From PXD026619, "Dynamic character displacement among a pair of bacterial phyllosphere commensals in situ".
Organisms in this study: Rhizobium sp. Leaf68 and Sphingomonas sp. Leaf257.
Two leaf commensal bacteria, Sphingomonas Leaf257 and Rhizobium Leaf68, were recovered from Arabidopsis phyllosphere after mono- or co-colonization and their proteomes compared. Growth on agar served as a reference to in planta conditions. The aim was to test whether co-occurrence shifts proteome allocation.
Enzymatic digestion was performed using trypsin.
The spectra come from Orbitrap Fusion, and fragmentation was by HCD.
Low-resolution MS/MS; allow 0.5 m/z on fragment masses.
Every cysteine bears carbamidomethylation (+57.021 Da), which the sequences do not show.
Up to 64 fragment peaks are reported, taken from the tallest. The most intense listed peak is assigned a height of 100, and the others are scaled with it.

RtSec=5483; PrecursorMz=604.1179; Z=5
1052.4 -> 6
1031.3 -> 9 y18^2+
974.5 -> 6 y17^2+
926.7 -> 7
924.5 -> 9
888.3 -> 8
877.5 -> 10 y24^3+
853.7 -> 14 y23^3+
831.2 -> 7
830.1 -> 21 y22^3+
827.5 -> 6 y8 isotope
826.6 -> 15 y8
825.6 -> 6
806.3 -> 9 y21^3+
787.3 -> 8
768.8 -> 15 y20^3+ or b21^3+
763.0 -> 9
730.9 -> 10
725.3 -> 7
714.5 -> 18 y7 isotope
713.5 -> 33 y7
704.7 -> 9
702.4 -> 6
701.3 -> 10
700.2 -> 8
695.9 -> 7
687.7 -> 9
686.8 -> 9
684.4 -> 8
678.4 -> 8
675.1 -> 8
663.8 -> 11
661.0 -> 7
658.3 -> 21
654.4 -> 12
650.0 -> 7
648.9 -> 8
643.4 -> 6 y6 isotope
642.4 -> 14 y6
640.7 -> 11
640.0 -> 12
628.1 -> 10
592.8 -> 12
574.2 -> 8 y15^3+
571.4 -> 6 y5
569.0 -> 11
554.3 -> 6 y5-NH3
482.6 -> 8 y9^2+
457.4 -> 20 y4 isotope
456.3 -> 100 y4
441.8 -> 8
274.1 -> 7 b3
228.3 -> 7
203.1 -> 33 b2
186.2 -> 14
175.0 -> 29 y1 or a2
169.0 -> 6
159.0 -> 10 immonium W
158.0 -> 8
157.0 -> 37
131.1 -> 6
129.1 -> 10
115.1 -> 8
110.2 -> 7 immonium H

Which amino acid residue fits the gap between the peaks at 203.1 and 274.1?
Taking the difference yields 71.0, in agreement with alanine (A), residue mass 71.0.

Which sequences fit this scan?
SDANAAALNKIVEERDWLGHLAADPAIR
Assignment confidence: 99%
Other possibilities: nothing close